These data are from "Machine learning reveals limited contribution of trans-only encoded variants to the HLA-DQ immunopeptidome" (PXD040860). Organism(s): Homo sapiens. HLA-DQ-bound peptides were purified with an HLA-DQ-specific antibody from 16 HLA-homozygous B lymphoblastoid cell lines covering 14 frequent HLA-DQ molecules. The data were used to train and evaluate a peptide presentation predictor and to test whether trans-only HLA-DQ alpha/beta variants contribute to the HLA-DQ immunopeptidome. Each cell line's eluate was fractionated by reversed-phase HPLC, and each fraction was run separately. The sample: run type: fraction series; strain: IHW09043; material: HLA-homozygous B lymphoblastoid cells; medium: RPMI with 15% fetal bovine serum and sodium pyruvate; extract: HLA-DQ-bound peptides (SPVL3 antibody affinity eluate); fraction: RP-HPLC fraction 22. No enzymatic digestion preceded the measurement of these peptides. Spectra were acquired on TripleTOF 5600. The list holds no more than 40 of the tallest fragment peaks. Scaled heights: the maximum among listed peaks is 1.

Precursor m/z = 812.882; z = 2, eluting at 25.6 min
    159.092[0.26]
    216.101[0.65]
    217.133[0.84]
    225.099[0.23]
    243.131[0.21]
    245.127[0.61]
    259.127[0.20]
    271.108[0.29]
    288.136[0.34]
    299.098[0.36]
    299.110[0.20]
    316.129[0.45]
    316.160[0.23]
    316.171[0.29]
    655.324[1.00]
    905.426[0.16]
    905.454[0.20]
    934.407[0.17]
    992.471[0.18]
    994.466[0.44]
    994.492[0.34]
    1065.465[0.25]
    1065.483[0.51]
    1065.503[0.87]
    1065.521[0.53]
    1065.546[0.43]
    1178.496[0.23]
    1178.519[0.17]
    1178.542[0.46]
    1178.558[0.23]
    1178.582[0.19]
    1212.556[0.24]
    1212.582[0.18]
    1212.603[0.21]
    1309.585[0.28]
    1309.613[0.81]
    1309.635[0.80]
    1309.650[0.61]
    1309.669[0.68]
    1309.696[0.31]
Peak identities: y10 at 994.466; y11 at 1065.503; y12 at 1212.582; y13 at 1309.635; y13^2 at 655.324; b2 at 316.129; y2-18 at 243.131; a2 at 288.136; immonium W at 159.092
Top candidate: WEPFASGKTSESGEL - strong
Elemental formula: C72H105N17O26
Backbone bonds with an ion: 4 of 14
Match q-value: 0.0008